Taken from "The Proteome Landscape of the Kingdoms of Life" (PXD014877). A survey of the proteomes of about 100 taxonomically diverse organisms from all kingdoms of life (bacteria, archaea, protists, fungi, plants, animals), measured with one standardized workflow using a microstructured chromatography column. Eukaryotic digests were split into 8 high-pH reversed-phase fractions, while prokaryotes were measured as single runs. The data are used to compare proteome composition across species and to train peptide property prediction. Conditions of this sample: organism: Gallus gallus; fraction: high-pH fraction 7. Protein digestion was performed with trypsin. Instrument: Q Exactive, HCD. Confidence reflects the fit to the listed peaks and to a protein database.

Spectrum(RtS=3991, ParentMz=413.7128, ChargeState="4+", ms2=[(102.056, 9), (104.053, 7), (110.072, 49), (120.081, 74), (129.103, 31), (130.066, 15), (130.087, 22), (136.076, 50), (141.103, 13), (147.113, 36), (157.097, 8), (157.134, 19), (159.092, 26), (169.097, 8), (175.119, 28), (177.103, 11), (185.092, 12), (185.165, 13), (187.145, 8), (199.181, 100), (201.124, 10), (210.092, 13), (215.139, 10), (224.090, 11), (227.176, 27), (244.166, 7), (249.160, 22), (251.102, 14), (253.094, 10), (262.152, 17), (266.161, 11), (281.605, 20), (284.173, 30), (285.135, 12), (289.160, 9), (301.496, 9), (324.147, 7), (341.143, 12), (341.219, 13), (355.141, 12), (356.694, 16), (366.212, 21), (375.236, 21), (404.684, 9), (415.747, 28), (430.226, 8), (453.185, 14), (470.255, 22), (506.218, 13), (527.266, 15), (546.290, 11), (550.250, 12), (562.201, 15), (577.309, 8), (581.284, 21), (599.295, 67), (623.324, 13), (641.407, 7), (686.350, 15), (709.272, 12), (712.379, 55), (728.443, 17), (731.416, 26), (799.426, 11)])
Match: DHGHDFLVGNK(+57.02)LSR (confidence 0.70) / something else (confidence 0.30)
Precursor neutral mass: 1650.822 Da
Peaks accounted for: 110.072 is H immonium, 120.081 is F immonium, 175.119 is y1, 224.090 is b4^2, 253.094 is b2, 262.152 is y2, 281.605 is b5^2, 355.141 is b6^2, 366.212 is y6^2, 375.236 is y3, 415.747 is y7^2, 562.201 is b5, 709.272 is b6, 731.416 is y6